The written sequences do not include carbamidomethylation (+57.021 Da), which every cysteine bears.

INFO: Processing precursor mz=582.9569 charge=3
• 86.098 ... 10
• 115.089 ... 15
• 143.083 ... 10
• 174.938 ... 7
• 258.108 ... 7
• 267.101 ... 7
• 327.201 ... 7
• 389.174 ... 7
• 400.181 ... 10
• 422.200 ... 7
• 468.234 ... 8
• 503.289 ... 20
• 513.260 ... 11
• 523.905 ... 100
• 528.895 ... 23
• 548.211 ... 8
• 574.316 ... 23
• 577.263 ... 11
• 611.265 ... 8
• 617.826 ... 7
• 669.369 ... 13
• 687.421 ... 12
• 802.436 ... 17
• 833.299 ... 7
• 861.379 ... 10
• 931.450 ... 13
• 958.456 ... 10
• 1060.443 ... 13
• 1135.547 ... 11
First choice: AAGAELVGM[+15.9949]EDLADQIK 99%
Chemical formula: C73H123N19O28S; Calculated mass: 1745.8506 Da; Error: -1.0 ppm; Explained intensity: 42%; From protein: Large ribosomal subunit protein uL1 (rplA, P0A7L2); Organism: Escherichia coli; Measured neutral mass: 1745.849 Da
Peak assignments:
mz,ion
86.098,imm. L/I
115.089,a2+
143.083,b2+
258.108,internal GAE
400.181,b5+
503.289,y4+
513.260,b6+
574.316,y5+
669.369,b8+
687.421,y6+
802.436,y7+
1060.443,b11+
1135.547,y10+

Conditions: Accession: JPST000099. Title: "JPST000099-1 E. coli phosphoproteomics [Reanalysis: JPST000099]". Sample source (organism): Escherichia coli. Recorded for this sample: extract: phosphopeptide enrichment. The protease here was trypsin. The instrument in this experiment was TripleTOF 5600.